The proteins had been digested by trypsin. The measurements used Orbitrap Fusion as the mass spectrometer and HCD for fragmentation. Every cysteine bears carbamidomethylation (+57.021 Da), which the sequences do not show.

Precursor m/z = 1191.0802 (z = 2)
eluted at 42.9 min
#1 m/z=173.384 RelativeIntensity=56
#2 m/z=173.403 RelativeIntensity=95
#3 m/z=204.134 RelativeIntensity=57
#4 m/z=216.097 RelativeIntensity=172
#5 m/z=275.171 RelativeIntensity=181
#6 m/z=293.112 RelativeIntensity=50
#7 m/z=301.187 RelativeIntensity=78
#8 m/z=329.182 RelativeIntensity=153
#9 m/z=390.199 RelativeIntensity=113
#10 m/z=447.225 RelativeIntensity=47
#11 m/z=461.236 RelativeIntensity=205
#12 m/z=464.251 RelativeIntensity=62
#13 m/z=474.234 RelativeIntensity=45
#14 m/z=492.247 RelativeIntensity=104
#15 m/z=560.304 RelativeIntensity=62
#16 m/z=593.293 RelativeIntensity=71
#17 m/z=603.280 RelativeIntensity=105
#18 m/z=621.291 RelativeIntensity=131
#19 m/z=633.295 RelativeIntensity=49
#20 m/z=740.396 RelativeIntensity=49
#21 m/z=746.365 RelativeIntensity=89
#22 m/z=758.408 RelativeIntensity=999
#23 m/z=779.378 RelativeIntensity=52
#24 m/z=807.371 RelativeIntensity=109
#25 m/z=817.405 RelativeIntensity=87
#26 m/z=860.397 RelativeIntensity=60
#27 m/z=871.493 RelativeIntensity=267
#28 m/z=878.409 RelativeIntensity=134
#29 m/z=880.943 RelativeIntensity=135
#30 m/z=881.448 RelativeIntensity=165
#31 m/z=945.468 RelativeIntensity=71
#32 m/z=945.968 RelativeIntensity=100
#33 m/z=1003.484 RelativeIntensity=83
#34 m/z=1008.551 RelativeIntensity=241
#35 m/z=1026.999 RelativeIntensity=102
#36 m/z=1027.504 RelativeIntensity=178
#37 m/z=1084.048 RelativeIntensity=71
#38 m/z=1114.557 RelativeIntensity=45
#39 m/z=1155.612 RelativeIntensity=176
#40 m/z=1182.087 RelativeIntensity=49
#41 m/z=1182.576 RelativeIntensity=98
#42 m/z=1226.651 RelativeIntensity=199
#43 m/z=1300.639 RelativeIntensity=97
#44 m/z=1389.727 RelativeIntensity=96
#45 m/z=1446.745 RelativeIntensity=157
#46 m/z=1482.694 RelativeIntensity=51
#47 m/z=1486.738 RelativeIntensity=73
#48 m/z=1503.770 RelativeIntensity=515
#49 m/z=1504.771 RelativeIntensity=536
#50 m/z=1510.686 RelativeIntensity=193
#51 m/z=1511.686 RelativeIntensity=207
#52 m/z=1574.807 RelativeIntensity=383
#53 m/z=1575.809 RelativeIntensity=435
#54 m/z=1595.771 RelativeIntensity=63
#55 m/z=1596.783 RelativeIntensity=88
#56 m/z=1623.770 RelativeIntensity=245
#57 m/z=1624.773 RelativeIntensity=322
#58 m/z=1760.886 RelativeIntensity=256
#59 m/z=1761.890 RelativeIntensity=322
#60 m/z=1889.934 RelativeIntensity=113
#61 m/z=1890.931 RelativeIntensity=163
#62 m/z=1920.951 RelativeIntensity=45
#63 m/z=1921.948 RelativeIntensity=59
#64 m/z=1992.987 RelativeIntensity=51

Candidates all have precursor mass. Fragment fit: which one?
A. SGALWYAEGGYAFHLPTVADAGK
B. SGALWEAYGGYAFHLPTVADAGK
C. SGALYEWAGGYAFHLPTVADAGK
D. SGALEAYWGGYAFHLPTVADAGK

C: SGALYEWAGGYAFHLPTVADAGK. Compare the matched b and y ions: 20 for A, 20 for B, 28 for C and 20 for D.

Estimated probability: 99%
Explained peaks:
758.408: y_8
1504.771: y_15 13C
1503.770: y_15
1575.809: y_16 13C
1574.807: y_16
1761.890: y_17 13C
1624.773: b_15 13C
871.493: y_9
1760.886: y_17
1623.770: b_15
1008.551: y_10
1511.686: b_14 13C
461.236: y_5
1226.651: y_12
1510.686: b_14
275.171: y_3
1027.504: y_19 2+ 13C
1155.612: y_11
216.097: b_3
881.448: y_17 2+ 13C
1890.931: y_18 13C
1446.745: y_14
329.182: b_4
880.943: y_17 2+
878.409: b_8
621.291: b_6
390.199: y_4
1889.934: y_18
807.371: b_7
603.280: b_6-H2O
492.247: b_5
1026.999: y_19 2+
945.968: y_18 2+ 13C
1182.576: parent-NH3 2+
1389.727: y_13
1596.783: a_15 13C
301.187: a_4
1486.738: y_15-NH3
593.293: a_6
945.468: y_18 2+
1595.771: a_15
560.304: y_6
464.251: a_5
860.397: b_8-H2O
1921.948: b_18 13C
204.134: y_2
779.378: a_7
1482.694: a_14
293.112: internal-YE
740.396: y_8-H2O
1182.087: parent-H2O 2+
474.234: b_5-H2O
1920.951: b_18